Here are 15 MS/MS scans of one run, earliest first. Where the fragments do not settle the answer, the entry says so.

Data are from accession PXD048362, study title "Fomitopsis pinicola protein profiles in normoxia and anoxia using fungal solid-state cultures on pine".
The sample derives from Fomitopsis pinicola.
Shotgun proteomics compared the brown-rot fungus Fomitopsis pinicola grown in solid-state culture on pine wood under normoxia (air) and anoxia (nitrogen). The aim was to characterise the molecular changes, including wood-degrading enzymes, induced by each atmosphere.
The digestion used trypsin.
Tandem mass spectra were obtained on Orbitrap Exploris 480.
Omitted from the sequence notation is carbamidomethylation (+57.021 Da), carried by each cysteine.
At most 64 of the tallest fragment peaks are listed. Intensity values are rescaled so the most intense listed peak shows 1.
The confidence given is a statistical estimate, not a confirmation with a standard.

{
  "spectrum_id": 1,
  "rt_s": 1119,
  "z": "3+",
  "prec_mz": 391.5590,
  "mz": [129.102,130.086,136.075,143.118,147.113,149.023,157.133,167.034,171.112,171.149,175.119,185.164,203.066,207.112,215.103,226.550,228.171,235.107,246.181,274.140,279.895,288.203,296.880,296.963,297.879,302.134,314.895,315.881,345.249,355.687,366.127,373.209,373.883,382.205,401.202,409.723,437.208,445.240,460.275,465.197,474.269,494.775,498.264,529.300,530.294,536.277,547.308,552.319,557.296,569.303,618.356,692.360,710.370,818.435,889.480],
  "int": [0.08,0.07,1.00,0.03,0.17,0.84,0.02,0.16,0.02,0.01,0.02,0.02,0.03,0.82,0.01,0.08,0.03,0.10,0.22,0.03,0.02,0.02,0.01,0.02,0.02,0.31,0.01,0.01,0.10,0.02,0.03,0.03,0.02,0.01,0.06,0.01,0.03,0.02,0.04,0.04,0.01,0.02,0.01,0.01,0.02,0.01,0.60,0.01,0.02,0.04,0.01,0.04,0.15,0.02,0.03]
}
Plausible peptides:
#1 LAVASEKGEIR: 90%
Share of listed intensity explained: 3%
From protein: VID27 cytoplasmic protein (FOMPIDRAFT_1028616, S8FRB9)
Protein positions: 555-565
Peaks accounted for: {"a2": 157.133, "y1": 175.119, "y2": 288.203, "y7 2+": 409.723, "y8 2+": 445.240, "y4": 474.269, "y9 2+": 494.775, "y10 2+": 530.294, "y7": 818.435, "y8": 889.480}
Another precursor seems to contribute: AYSDVVK, charge 2, m/z 391.21; its peaks: y1 147.113, b2 235.107, y2 246.181, y3 345.249, y4 460.275, y5 547.308, y6 710.370

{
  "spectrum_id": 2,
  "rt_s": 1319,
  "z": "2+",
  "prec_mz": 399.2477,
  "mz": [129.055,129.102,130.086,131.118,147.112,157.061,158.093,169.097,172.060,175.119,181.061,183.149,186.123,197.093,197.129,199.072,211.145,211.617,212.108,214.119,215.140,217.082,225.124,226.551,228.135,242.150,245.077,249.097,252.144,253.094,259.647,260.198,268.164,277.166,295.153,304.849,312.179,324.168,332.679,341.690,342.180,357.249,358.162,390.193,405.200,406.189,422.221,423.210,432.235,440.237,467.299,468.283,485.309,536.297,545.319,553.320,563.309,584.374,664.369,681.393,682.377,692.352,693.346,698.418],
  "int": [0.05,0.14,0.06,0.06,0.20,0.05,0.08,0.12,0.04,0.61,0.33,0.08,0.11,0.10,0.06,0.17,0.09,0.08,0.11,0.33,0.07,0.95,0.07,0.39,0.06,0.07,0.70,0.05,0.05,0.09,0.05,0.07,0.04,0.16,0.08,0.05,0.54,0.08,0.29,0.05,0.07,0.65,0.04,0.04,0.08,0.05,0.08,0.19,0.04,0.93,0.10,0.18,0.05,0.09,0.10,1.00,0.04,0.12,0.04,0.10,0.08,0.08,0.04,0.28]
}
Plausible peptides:
#1 VNVQPLK: 99%
Share of listed intensity explained: 22%
From protein: Argonaute-like protein (FOMPIDRAFT_1023402, S8ECS4)
Protein positions: 308-314
Peaks accounted for: {"y1-H2O": 129.102, "y1-NH3": 130.086, "y1": 147.112, "a2": 186.123, "b2-NH3": 197.093, "b2": 214.119, "y2": 260.198, "y3": 357.249, "y4-H2O": 467.299, "y4-NH3": 468.283, "y4": 485.309, "y5": 584.374, "y6-NH3": 681.393, "y6": 698.418}

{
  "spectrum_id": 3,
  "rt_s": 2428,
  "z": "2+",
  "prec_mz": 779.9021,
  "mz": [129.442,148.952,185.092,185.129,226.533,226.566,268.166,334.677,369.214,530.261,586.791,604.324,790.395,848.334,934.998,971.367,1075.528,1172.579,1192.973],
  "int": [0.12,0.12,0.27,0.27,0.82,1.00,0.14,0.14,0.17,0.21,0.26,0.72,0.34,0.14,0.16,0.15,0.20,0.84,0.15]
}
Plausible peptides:
#1 LATTPGDIADPATSTK: 90%
Share of listed intensity explained: 47%
From protein: NAD-binding protein (FOMPIDRAFT_87758, S8FRI0)
Protein positions: 65-80
Peaks accounted for: {"b2": 185.129, "b3-H2O": 268.166, "b4-H2O": 369.214, "y12 2+": 586.791, "y6": 604.324, "y8": 790.395, "y11": 1075.528, "y12": 1172.579}

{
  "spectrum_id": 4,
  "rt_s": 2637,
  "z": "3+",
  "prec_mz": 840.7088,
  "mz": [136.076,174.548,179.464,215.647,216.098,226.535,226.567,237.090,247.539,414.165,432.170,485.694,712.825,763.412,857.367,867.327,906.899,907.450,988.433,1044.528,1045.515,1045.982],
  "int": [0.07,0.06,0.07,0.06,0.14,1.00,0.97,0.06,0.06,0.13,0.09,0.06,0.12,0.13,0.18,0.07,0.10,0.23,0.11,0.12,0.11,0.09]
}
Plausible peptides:
#1 TNSEIYVSSDGCYHGSPTVQYR: 90%
Share of listed intensity explained: 35%
From protein: Gylcosyl hydrolase 115 C-terminal domain-containing protein (FOMPIDRAFT_1061103, S8E281)
Protein positions: 182-203
Peaks accounted for: {"imm Y": 136.076, "b2": 216.098, "b4-H2O": 414.165, "b4": 432.170, "y12 2+": 712.825, "y6": 763.412, "y15 2+": 857.367, "y16 2+": 906.899, "y8": 907.450, "y17 2+": 988.433, "y9": 1044.528}

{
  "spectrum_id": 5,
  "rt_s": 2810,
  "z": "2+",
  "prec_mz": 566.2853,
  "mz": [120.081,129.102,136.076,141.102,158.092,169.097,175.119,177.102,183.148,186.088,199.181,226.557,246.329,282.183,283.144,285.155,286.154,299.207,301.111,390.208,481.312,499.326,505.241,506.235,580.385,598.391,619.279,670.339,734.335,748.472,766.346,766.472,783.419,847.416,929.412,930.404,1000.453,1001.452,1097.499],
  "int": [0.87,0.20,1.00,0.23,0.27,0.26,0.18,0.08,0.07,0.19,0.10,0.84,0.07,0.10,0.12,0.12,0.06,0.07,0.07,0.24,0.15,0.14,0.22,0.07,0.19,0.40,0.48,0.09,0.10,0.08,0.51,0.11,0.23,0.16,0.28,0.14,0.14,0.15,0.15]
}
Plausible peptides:
#1 NAVIEM[Oxidation]WPR: 90%
Share of listed intensity explained: 14%
From protein: Kynureninase (BNA5, S8EM43)
Protein positions: 133-141
Peaks accounted for: {"a2": 158.092, "y1": 175.119, "b2": 186.088, "b3": 285.155, "y5": 734.335, "y6-CH4SO": 783.419, "y6": 847.416}
Another precursor seems to contribute: KAVVTVPAYFNDSQR, charge 3, m/z 565.63; its peaks: b3 299.207, y3 390.208, b5 499.326, y4 505.241, b6 598.391, y5 619.279, y6 766.346, y7 929.412, y8 1000.453, y9 1097.499

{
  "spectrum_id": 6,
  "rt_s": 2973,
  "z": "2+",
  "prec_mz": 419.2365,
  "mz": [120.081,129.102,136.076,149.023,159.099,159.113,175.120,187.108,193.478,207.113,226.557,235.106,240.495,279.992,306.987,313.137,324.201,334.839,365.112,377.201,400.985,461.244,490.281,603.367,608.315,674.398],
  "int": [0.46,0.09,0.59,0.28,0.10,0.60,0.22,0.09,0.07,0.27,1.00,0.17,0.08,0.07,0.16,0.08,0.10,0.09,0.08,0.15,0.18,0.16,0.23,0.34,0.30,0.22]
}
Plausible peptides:
#1 YAILAMR: 99%
Share of listed intensity explained: 35%
Peaks accounted for: {"imm Y": 136.076, "y1": 175.120, "a2": 207.113, "b2": 235.106, "y3": 377.201, "y4": 490.281, "y5": 603.367, "y6": 674.398}

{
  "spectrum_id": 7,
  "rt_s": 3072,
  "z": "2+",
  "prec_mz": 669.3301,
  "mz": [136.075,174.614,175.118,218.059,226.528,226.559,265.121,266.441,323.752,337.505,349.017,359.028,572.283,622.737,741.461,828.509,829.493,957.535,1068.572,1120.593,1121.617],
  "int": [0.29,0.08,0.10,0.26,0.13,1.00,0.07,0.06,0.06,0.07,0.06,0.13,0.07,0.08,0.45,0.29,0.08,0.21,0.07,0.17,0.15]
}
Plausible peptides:
#1 GCYESPAATILR: 90%
Share of listed intensity explained: 38%
Peaks accounted for: {"imm Y": 136.075, "y1": 175.118, "b2": 218.059, "y7": 741.461, "y9": 957.535, "y10": 1120.593}

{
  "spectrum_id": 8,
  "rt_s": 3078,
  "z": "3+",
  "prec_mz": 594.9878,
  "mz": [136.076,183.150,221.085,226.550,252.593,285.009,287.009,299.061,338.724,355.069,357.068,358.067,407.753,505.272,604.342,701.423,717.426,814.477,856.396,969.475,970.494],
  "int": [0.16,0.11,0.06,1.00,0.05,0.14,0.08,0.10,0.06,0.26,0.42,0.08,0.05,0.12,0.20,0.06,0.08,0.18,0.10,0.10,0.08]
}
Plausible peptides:
#1 EGAVHQAYLPIVAASTR: 90%
Share of listed intensity explained: 27%
From protein: Aminopeptidase P N-terminal domain-containing protein (FOMPIDRAFT_1122645, S8E5N1)
Protein positions: 228-244
Peaks accounted for: {"imm Y": 136.076, "y5": 505.272, "y6": 604.342, "y7": 717.426, "y8": 814.477, "b8": 856.396, "b9": 969.475}

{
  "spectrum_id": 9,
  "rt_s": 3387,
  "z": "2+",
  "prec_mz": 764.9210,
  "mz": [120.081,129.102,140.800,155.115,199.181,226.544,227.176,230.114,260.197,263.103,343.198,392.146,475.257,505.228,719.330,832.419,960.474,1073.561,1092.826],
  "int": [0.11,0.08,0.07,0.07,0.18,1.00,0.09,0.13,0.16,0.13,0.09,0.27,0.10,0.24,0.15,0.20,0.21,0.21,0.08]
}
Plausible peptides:
#1 LLTQLQLEDQATR: 99%
Share of listed intensity explained: 35%
From protein: UBC core domain-containing protein (FOMPIDRAFT_1162518, S8FRB1)
Protein positions: 873-885
Peaks accounted for: {"a2": 199.181, "b2": 227.176, "internal-LTQ": 343.198, "y4": 475.257, "y6": 719.330, "y7": 832.419, "y8": 960.474, "y9": 1073.561}

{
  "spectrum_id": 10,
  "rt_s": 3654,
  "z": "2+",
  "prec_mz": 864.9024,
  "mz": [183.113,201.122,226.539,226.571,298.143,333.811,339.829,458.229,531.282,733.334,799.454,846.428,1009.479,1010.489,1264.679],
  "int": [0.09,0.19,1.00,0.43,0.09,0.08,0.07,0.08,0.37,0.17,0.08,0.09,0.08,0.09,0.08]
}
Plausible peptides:
#1 EVQDTFYLSDPAESK: 90%
Share of listed intensity explained: 33%
From protein: phenylalanine--tRNA ligase (FOMPIDRAFT_1026494, S8DIW0)
Protein positions: 279-293
Peaks accounted for: {"a2": 201.122, "y5": 531.282, "y7": 733.334, "y8": 846.428, "y9": 1009.479, "y9 iso1": 1010.489}

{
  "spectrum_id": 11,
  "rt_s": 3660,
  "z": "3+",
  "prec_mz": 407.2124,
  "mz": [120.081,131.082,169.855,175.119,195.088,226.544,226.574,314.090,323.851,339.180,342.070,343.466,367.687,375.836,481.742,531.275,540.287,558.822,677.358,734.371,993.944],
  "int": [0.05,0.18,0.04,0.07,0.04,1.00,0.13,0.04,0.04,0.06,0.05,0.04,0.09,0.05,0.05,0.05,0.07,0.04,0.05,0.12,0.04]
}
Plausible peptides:
#1 SAVDIGHFFAR: 99%
Share of listed intensity explained: 34%
From protein: Zn(2)-C6 fungal-type domain-containing protein (FOMPIDRAFT_1038716, S8F7H3)
Protein positions: 607-617
Peaks accounted for: {"imm F": 120.081, "a2": 131.082, "y1": 175.119, "y5 2+": 339.180, "y6 2+": 367.687, "y8 2+": 481.742, "y9 2+": 531.275, "y4": 540.287, "y5": 677.358, "y6": 734.371}

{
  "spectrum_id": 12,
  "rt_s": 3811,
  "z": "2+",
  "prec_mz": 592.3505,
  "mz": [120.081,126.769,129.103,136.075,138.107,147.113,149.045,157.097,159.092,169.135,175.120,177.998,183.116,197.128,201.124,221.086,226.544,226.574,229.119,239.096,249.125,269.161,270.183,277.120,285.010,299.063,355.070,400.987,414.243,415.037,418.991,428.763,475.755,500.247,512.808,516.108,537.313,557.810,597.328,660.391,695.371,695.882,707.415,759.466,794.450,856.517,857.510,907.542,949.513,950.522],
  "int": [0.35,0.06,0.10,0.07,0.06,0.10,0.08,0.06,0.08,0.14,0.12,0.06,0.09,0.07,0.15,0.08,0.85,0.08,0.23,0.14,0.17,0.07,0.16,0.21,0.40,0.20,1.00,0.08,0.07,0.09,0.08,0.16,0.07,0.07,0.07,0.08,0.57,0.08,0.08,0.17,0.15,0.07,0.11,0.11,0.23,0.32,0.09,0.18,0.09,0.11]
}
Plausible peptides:
#1 LDVPVATEVIK: 99%
Share of listed intensity explained: 16%
From protein: ATP-grasp domain-containing protein (FOMPIDRAFT_50734, S8EG10)
Protein positions: 543-553
Peaks accounted for: {"y1-H2O": 129.103, "y1": 147.113, "a2": 201.124, "b2": 229.119, "y8 2+": 428.763, "y6": 660.391, "y7": 759.466, "y8": 856.517}

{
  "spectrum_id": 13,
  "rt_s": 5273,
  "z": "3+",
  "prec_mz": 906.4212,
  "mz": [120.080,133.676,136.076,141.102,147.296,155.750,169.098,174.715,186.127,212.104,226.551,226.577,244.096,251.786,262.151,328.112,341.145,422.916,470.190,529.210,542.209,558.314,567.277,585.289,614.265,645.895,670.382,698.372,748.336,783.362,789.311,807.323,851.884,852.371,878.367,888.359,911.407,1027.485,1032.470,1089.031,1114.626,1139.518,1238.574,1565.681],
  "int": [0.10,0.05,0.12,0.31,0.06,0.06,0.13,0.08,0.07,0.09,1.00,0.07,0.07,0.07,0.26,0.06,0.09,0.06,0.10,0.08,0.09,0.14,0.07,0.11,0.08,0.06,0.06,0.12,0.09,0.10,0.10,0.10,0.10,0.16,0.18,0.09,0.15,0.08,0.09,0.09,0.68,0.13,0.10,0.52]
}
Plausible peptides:
#1 APNEELTFIHPDDVDLYNAWDSR: 90%
Share of listed intensity explained: 40%
Peaks accounted for: {"imm F": 120.080, "imm Y": 136.076, "a2": 141.102, "b2": 169.098, "y2": 262.151, "internal-PNE": 341.145, "internal-PNEE": 470.190, "internal-PDDVD": 542.209, "y6": 748.336, "y13 2+": 783.362, "y14 2+": 851.884, "y7": 911.407, "y17 2+": 1032.470, "y18 2+": 1089.031, "y9": 1139.518, "y10": 1238.574, "y13": 1565.681}

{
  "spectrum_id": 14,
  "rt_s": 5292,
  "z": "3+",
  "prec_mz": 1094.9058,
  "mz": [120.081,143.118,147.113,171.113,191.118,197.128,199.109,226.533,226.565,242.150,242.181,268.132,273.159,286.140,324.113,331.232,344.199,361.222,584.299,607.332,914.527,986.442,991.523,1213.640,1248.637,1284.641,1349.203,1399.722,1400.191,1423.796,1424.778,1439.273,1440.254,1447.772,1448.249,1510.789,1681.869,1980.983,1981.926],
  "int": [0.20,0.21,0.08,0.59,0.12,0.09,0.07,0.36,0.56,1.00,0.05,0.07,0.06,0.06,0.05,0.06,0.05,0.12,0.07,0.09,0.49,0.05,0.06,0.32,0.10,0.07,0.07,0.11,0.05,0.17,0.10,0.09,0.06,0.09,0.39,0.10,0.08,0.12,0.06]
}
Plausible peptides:
#1 GIAFPTSISVNNTVSHFSPLPSDPASSQILAK: 90%
Share of listed intensity explained: 58%
From protein: Peptidase M24 domain-containing protein (FOMPIDRAFT_1023315, S8FTC9)
Protein positions: 78-109
Peaks accounted for: {"imm F": 120.081, "a2": 143.118, "y1": 147.113, "b2": 171.113, "internal-PT": 199.109, "b3": 242.150, "internal-PTS": 286.140, "y3": 331.232, "internal-PASSQI": 584.299, "y12 2+": 607.332, "y9": 914.527, "y12": 1213.640, "y24 2+": 1248.637, "b13-H2O": 1284.641, "y14": 1423.796, "y28 2+": 1447.772, "y15": 1510.789}

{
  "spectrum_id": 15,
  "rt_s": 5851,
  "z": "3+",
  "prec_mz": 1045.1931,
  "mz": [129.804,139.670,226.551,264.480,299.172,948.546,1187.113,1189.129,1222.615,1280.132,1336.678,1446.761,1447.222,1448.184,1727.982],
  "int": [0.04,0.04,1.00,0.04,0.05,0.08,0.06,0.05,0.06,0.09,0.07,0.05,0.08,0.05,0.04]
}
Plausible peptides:
#1 LQGYLDAGDLELTEADIEAIDAAGLTGSRR: 60%
Peaks accounted for: {"b3": 299.172, "y23 2+": 1187.113, "y24 2+": 1222.615, "y25 2+": 1280.132, "y26 2+": 1336.678}